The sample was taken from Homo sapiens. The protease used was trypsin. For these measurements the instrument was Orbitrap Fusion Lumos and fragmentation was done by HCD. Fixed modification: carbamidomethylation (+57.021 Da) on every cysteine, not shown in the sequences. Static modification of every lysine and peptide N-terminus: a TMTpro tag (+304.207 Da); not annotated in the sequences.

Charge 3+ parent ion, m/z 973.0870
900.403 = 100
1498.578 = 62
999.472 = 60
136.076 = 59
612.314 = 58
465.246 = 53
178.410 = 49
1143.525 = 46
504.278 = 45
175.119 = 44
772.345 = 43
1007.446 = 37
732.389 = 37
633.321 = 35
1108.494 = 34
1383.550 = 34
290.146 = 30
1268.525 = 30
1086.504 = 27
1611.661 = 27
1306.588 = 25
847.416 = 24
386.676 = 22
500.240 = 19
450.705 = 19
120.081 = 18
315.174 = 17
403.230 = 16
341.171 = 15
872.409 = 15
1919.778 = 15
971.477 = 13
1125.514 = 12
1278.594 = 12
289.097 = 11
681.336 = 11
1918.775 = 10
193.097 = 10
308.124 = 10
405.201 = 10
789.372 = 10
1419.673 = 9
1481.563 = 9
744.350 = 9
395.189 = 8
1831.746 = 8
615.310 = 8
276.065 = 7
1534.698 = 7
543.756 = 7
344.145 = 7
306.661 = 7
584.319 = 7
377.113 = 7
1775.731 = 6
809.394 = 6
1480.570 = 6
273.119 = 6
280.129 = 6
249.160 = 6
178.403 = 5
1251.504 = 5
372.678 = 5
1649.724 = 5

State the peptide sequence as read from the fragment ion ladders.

Precursor m/z = 973.0870, charge = 3+, neutral mass = 2916.239 Da.

y series from the C-terminal end, starting value H2O + H+ (19.018):
y1 175.119: +156.101 = R
y2 290.146: +115.027 = D
y3 403.230: +113.084 = L/I
y4 504.278: +101.048 = T
y5 633.321: +129.043 = E
y6 732.389: +99.068 = V
y7 847.416: +115.027 = D
y8 1007.446: +160.030 = C(+57.02)
y9 1108.494: +101.048 = T
y10 1268.525: +160.031 = C(+57.02)
y11 1383.550: +115.025 = D
y12 1498.578: +115.028 = D
y13 1611.661: +113.083 = L/I
y15 1831.746: +220.085 = a gap, perhaps G + Y
y16 1918.775: +87.029 = S
From: last y ion; to: whole peptide (MH+); difference: 998.47 = a stretch that the mass alone does not identify

Stepping through the b ions from the N-terminus, beginning from a proton (1.007):
b1 465.246: +464.239 = C(+57.02) with the terminal +304.21
b2 612.314: +147.068 = F
b3 772.345: +160.031 = C(+57.02)
b4 900.403: +128.058 = Q
b5 999.472: +99.069 = V
b6 1086.504: +87.032 = S
b7 1143.525: +57.021 = G
b8 1306.588: +163.063 = Y
b9 1419.673: +113.085 = L/I
b10 1534.698: +115.025 = D
b11 1649.724: +115.026 = D

Match: CFCQVSGYLDDCTCDVETIDR, calculated mass 2916.236 Da. The steps do not tell L from I, so the letters chosen there are not shown by the ladders.

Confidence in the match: 0.99
Assignments:
120.081  immonium F
136.076  immonium Y
175.119  y1
273.119  y2-NH3
276.065  int(DC)
289.097  int(CQ)
290.146  y2
308.124  int(SGY)
344.145  int(LDD)
377.113  int(DCT)
403.230  y3
465.246  b1
504.278  y4
584.319  a2
612.314  b2
615.310  y5-H2O
633.321  y5
732.389  y6
744.350  a3
772.345  b3
847.416  y7
872.409  a4
900.403  b4
971.477  a5
999.472  b5
1007.446  y8
1086.504  b6
1108.494  y9
1125.514  b7-H2O
1143.525  b7
1251.504  y10-NH3
1268.525  y10
1278.594  a8
1306.588  b8
1383.550  y11
1419.673  b9
1480.570  y12-H2O
1481.563  y12-NH3
1498.578  y12
1534.698  b10
1611.661  y13
1649.724  b11
1831.746  y15
1918.775  y16
1919.778  y16 13C